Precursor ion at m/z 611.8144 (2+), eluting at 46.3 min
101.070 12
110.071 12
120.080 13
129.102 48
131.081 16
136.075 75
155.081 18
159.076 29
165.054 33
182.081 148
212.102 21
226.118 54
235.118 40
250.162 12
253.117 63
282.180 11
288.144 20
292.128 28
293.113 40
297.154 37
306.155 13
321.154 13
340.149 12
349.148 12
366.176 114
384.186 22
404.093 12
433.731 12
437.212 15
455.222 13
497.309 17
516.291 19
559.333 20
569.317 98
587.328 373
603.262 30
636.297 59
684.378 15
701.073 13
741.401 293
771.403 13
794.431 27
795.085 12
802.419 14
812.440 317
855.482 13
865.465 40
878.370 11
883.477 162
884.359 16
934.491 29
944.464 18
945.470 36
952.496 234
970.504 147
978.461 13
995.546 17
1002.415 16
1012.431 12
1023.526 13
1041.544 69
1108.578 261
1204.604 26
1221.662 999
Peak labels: y1 = 182.08; y2 = 253.12; y3 = 340.15; y7 = 636.30; b2 = 235.12; b3 = 306.16; b5 = 516.29; b6 = 587.33; b7 = 684.38; b8 = 741.40; b9 = 812.44; b10 = 883.48; b11 = 970.50; b12 = 1041.54; b3-H2O = 288.14; b6-H2O = 569.32; b9-H2O = 794.43; b10-H2O = 865.47; b11-H2O = 952.50; b12-H2O = 1023.53; a6 = 559.33; a10 = 855.48; internal AS-CO = 131.08; internal PG = 155.08; internal AS = 159.08; internal APG = 226.12; internal APL = 282.18; internal APGA = 297.15; internal PGAAS = 384.19; internal PGAASA = 455.22; immonium H = 110.07; immonium Y = 136.08
Leading candidate: HPAPLAPGAASAY (prob. 0.99)
Modifications: none
Elemental formula: C56H83N15O16
Monoisotopic mass: 1221.6142 Da
Matched intensity: 56%
Source protein: Homeobox protein Hox-A13 (HOXA13, P31271)
Position in protein: 93-105
Neutral mass: 1221.614 Da

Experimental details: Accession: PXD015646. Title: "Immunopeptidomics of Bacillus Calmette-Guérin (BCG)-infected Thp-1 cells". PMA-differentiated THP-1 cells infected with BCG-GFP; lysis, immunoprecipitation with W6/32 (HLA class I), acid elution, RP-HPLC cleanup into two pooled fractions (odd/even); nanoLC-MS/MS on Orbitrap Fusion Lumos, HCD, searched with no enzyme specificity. Recorded for this sample: organism: Homo sapiens infected with Mycobacterium bovis BCG; strain: THP-1; material: macrophage-like cells (PMA-differentiated); treatment: infection with BCG-GFP; extract: HLA class I-bound peptides (W6/32 immunoprecipitation); fraction: pooled odd HPLC fractions. Prep note: protease digestion skipped. Tandem mass spectra were obtained on Orbitrap Fusion Lumos.